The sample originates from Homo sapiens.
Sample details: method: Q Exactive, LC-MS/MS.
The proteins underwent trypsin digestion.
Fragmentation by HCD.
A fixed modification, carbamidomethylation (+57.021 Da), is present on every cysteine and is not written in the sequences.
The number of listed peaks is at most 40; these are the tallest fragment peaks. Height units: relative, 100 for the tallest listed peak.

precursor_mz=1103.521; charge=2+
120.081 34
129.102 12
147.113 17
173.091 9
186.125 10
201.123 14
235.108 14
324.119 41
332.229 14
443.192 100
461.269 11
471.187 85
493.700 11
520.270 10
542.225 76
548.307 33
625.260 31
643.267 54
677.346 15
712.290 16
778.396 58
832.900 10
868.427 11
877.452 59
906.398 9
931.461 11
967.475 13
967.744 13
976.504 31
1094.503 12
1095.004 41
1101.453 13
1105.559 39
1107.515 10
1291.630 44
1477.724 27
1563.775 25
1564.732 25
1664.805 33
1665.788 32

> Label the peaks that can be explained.
F immonium: 120.081
y1-H2O+: 129.102
y1+: 147.113
internal AT: 173.091
internal GK: 186.125
internal VT: 201.123
b3+: 324.119
y3+: 332.229
a4+: 443.192
y4+: 461.269
b4+: 471.187
b5+: 542.225
y5+: 548.307
b6-H2O+: 625.260
b6+: 643.267
y6+: 677.346
b7-H2O+: 712.290
y7+: 778.396
y15++: 832.900
y16++: 868.427
y8+: 877.452
parent-H2O++: 1094.503
parent-NH3++: 1095.004
b10+: 1101.453
y10+: 1105.559
y11+: 1291.630
y14+: 1563.775
y15+: 1664.805

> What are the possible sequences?
(-17.03)-QPDFATSGQWEVVTESEGKK
Estimated confidence: 0.99

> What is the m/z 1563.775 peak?
Peak m/z 1563.775 -> y14+: the last 14 residues (SGQWEVVTESEGKK), charge 1+.

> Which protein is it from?
Flavin-containing monooxygenase 5 (FMO5, P49326), residues 117 to 136.

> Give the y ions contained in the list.
y1, y3, y4, y5, y6, y7, y8, y10, y11, y14, y15 and y16.

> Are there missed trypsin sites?
1 left uncut: after K19.